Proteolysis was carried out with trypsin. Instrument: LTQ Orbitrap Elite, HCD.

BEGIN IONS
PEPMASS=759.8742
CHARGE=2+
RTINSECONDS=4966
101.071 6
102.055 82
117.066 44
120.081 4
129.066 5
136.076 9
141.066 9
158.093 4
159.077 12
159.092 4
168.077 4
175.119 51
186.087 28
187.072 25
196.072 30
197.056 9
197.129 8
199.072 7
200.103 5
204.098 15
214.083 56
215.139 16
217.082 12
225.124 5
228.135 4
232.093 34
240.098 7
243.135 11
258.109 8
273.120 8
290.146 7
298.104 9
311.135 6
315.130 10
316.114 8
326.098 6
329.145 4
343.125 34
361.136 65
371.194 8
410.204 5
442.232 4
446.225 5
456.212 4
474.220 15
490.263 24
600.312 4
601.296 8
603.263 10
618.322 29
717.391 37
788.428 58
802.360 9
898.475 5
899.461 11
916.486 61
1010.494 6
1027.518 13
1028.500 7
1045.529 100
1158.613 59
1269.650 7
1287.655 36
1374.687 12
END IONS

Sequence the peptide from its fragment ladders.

The precursor is at m/z 759.8742, its charge is 2+, and its neutral mass is 1517.734 Da.

The y-ion series, read from the C-terminus, with a start of 19.018 (water plus a proton):
y1 175.119: +156.101 = R
y2 290.146: +115.027 = D
y4 490.263: +200.117 = a gap that could be L/I + S, or T + V
y5 618.322: +128.059 = Q
y6 717.391: +99.069 = V
y7 788.428: +71.037 = A
y8 916.486: +128.058 = Q
y9 1045.529: +129.043 = E
y10 1158.613: +113.084 = L/I
y11 1287.655: +129.042 = E
y12 1374.687: +87.032 = S
Whole peptide (MH+) minus the last y ion: 144.05 = S with the terminal +57.02

The b-ion series, read from the N-terminus, with a start of 1.007 (one proton):
b2 232.093: +231.086 = a gap that could be A + C(+57.02)
b3 361.136: +129.043 = E
b4 474.220: +113.084 = L/I
b5 603.263: +129.043 = E
b7 802.360: +199.097 = a gap that could be A + Q

What the steps support is (+57.02)-SSELEQAVQ{200.117}DR; they leave the rest open. L = Leu or Ile.

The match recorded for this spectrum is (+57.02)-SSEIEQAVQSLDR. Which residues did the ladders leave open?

The gap of 200.117 is SL, calculated 200.116.
Total: 1517.732 Da calculated, 1517.734 Da from the precursor.

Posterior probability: 85%
Fragment assignments:
* 101.07 = imm. Q
* 102.06 = imm. E
* 117.07 = a1
* 158.09 = y1-17
* 175.12 = y1
* 199.07 = internal-SE-18
* 200.10 = internal-QA
* 204.10 = a2
* 214.08 = b2-18
* 215.14 = internal-EI-28
* 217.08 = internal-SE
* 225.12 = internal-EI-18
* 228.14 = internal-VQ
* 232.09 = b2
* 240.10 = internal-EQ-18
* 243.14 = internal-EI
* 258.11 = internal-EQ
* 273.12 = y2-17
* 290.15 = y2
* 311.14 = internal-EQA-18
* 329.15 = internal-EQA
* 343.13 = b3-18
* 361.14 = b3
* 371.19 = internal-IEQ
* 442.23 = internal-IEQA
* 446.23 = a4
* 456.21 = b4-18
* 474.22 = b4
* 490.26 = y4
* 600.31 = y5-18
* 601.30 = y5-17
* 603.26 = b5
* 618.32 = y5
* 717.39 = y6
* 788.43 = y7
* 802.36 = b7
* 898.48 = y8-18
* 899.46 = y8-17
* 916.49 = y8
* 1027.52 = y9-18
* 1028.50 = y9-17
* 1045.53 = y9
* 1158.61 = y10
* 1269.65 = y11-18
* 1287.66 = y11
* 1374.69 = y12